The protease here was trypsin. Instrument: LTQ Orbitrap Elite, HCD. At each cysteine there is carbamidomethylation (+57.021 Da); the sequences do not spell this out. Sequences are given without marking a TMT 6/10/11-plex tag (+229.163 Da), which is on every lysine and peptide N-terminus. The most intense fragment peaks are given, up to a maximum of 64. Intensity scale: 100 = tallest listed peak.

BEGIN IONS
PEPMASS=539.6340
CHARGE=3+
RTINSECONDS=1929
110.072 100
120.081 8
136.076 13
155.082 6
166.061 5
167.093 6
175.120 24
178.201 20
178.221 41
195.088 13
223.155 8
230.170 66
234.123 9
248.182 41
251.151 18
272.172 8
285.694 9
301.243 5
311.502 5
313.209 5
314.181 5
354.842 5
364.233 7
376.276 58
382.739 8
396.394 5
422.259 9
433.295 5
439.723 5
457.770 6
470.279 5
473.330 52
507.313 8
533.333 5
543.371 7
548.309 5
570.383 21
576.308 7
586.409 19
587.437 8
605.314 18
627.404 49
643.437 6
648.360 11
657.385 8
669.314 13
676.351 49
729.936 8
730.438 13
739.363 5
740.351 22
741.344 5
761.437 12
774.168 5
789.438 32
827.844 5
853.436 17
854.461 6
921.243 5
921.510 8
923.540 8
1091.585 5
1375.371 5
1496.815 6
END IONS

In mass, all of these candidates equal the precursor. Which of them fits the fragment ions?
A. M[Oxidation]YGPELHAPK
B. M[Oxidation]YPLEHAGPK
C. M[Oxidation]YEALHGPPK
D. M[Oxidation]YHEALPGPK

C - M[Oxidation]YEALHGPPK. Count the b and y ions that match: 3 for A, 2 for B, 9 for C and 3 for D.

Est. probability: 99%
Fragment ions:
376.276: y1
473.330: y2
570.383: y3
285.694: y3²⁺
627.404: y4
382.739: y5²⁺
669.314: b3
740.351: b4
853.436: b5
605.314: b3-CH4SO
676.351: b4-CH4SO
789.438: b5-CH4SO
110.072: imm H
136.076: imm Y
230.170: cleaved tag